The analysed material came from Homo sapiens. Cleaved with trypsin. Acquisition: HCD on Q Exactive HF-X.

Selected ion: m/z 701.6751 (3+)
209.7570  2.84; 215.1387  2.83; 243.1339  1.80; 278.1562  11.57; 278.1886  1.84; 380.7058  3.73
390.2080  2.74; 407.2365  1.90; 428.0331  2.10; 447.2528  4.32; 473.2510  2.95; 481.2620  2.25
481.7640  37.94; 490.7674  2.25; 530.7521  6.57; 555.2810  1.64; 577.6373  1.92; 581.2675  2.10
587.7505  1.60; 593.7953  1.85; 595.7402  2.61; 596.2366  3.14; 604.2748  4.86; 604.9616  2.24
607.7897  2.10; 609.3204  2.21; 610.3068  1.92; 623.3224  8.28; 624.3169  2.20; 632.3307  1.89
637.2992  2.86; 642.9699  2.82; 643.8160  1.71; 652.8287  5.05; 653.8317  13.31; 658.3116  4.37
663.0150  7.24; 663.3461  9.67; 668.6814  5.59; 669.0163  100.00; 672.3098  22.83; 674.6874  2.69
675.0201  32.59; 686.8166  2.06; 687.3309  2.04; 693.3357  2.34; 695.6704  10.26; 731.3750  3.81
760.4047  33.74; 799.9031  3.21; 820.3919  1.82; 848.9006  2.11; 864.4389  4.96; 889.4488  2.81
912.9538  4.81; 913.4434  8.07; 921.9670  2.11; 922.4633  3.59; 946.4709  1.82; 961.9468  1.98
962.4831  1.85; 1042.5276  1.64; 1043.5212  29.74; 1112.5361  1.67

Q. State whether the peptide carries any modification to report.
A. Yes. To report: a heavy SILAC label on R1, a heavy SILAC label on R8, phosphorylation on S9 and a heavy SILAC label on R20.

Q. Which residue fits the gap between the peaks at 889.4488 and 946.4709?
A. The difference is 57.0221, which corresponds to glycine (G), residue mass 57.0215.

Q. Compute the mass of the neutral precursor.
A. Neutral mass = 3 × (m/z − 1.00728) = 2102.003 Da.

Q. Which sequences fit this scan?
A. R[Label:13C(6)]DGPGLER[Label:13C(6)]S[Phospho]PGEPGGAAPER[Label:13C(6)] (99%)

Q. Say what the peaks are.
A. prec-H3PO4+++ = 669.0163; b9-H3PO4++ = 481.7640; y8+ = 760.4047; y11+ = 1043.5212; b12++ = 672.3098; b2+ = 278.1562; prec-H2O+++ = 695.6704; y7+ = 663.3461; b12-H3PO4++ = 623.3224; y18++ = 913.4434; b9++ = 530.7521; y18-H3PO4++ = 864.4389; b19-H3PO4++ = 912.9538; b8++ = 447.2528; b7+ = 731.3750; y8++ = 380.7058; y19-H3PO4++ 13C = 922.4633; b17-H3PO4++ = 799.9031; int. LE-CO = 215.1387; y9+ = 889.4488; y3-NH3+ = 390.2080; b17++ = 848.9006; y19-H3PO4++ = 921.9670; b11++ = 607.7897; y13++ = 686.8166; b19++ = 961.9468; y3+ = 407.2365; y10+ = 946.4709; int. LE = 243.1339; y12-H3PO4+ = 1112.5361

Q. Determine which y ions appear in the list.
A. y3, y7, y8, y9, y10, y11, y13 and y18.

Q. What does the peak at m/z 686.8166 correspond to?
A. m/z 686.8166: y13++, the last 13 residues (RSPGEPGGAAPER), charge 2+.